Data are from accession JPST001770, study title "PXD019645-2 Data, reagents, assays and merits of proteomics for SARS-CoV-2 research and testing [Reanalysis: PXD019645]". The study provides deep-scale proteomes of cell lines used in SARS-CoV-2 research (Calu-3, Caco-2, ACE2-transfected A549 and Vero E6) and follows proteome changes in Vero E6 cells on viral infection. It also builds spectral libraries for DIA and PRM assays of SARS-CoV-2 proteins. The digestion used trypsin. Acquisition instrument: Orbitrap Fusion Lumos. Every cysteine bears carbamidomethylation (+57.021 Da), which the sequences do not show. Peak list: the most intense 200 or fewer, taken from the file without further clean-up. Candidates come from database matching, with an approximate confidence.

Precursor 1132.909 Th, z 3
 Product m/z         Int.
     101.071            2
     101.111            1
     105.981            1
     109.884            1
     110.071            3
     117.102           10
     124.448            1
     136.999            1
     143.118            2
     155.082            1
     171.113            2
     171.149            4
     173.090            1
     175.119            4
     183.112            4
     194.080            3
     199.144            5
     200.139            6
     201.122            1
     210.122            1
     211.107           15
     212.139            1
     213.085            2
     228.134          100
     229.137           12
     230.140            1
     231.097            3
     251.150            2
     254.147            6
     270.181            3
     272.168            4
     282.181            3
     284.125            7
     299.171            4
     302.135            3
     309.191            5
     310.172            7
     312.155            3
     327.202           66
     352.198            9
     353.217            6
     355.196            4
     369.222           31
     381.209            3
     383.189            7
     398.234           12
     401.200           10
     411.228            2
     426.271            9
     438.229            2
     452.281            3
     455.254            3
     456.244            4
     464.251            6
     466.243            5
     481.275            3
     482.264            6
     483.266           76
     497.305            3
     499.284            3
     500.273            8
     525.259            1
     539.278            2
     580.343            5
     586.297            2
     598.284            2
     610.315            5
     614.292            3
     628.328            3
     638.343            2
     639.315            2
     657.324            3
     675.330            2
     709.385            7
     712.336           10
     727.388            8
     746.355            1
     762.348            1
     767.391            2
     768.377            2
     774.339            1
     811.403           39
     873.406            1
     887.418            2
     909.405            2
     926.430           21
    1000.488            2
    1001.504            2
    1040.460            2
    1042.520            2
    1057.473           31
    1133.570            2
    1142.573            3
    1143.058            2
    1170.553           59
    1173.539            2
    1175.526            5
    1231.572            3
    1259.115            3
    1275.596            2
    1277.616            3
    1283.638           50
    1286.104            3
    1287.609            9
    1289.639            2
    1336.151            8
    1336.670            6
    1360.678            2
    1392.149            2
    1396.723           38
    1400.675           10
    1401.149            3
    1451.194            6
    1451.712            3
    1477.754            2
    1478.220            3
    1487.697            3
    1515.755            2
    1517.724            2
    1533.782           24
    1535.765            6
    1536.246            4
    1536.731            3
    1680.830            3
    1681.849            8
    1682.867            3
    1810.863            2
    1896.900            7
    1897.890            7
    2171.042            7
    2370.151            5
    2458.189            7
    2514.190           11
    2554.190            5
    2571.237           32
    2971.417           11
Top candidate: VQVVATEVGGSSLSSVSEFHLILMDVNDNPPR
Posterior probability: 99%
PTMs: none; Intensity explained: 76%; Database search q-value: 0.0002; Order not shown by the fragments: V1-Q2, T6-E7, G10-S11, S12-V16, S17-E18
Assignments: 175.119 (y(1)) | 272.168 (y(2)) | 369.222 (y(3)) | 483.266 (y(4)) | 598.284 (y(5)) | 712.336 (y(6)) | 811.403 (y(7)) | 926.430 (y(8)) | 1057.473 (y(9)) | 1170.553 (y(10)) | 1283.638 (y(11)) | 1396.723 (y(12)) | 1533.782 (y(13)) | 767.391 (y(13)(2+)) | 1680.830 (y(14)) | 1896.900 (y(16)) | 2370.151 (y(21)) | 2514.190 (y(23)) | 2571.237 (y(24)) | 1286.104 (y(24)(2+)) | 2971.417 (y(28)) | 1535.765 (y(29)(2+)) | 228.134 (b(2)) | 327.202 (b(3)) | 426.271 (b(4)) | 497.305 (b(5)) | 727.388 (b(7)) | 352.198 (y(3)-NH3) | 466.243 (y(4)-NH3) | 909.405 (y(8)-NH3) | 1040.460 (y(9)-NH3) | 1515.755 (y(13)-H2O) | 2554.190 (y(24)-NH3) | 1277.616 (y(24)-NH3(2+)) | 210.122 (b(2)-H2O) | 211.107 (b(2)-NH3) | 309.191 (b(3)-H2O) | 310.172 (b(3)-NH3) | 580.343 (b(6)-H2O) | 709.385 (b(7)-H2O) | 200.139 (a(2)) | 143.118 (internal-VA-CO) | 155.082 (internal-AT-H2O) | 171.113 (internal-VA) | 171.149 (internal-VV-CO) | 173.090 (internal-AT) | 183.112 (internal-SL-H2O) | 199.144 (internal-VV) | 201.122 (internal-SL) | 213.085 (internal-TE-H2O) | 231.097 (internal-TE) | 251.150 (internal-HL) | 270.181 (internal-VVA) | 284.125 (internal-ATE-H2O) | 302.135 (internal-ATE) | 401.200 (internal-VATE) | 101.071 (imm. Q) | 110.071 (imm. H) | 229.137 (b(2) iso1) | 230.140 (b(2) iso2) | 1897.890 (y(16) iso1)